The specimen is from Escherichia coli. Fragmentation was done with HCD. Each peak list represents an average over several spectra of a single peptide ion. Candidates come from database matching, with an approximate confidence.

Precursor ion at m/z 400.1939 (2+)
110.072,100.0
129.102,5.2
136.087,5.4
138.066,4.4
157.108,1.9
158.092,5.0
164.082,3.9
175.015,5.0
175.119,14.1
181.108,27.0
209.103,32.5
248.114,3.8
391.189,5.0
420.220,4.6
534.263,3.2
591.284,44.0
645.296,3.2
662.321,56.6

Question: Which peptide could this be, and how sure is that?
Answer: HAGNSGTR
Estimated confidence: secure, 99%

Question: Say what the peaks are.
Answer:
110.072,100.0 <imm H>
129.102,5.2 <?>
136.087,5.4 <?>
138.066,4.4 <?>
157.108,1.9 <y(1)-H2O>
158.092,5.0 <y(1)-NH3>
164.082,3.9 <?>
175.015,5.0 <?>
175.119,14.1 <y(1)>
181.108,27.0 <a(2)>
209.103,32.5 <b(2)>
248.114,3.8 <b(3)-H2O>
391.189,5.0 <p-H2O++>
420.220,4.6 <y(4)>
534.263,3.2 <y(5)>
591.284,44.0 <y(6)>
645.296,3.2 <y(7)-NH3>
662.321,56.6 <y(7)>

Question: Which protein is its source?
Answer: 2-oxoglutarate dehydrogenase E1 component (sucA, P0AFG3), residues 245 to 252.

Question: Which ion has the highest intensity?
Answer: m/z 110.072 is imm H: the immonium ion of histidine.